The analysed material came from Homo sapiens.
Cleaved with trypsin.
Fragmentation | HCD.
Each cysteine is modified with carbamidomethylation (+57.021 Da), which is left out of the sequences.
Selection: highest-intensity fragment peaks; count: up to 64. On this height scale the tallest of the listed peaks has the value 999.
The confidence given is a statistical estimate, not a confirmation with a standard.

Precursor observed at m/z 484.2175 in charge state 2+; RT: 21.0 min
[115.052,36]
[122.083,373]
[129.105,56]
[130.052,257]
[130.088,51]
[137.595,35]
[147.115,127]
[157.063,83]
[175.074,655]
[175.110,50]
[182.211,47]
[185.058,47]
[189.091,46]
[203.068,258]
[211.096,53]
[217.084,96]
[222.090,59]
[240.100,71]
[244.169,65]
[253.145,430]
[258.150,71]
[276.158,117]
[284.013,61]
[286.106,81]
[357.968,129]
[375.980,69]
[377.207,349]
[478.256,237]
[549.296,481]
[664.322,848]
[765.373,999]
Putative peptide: DSTDATTEK
Reliability: 99%
PTMs: none
Molecular formula: C37H62N10O20
Share of listed intensity explained: 71%
Cleavages seen: 7 of 8
Species: Homo sapiens
Order taken from the database: D1-S2
Explained peaks:
147.115  y1
276.158  y2
377.207  y3
478.256  y4
549.296  y5
664.322  y6
765.373  y7
203.068  b2
129.105  y1-H2O
130.088  y1-NH3
258.150  y2-H2O
185.058  b2-H2O
286.106  b3-H2O
175.074  a2
217.084  int TD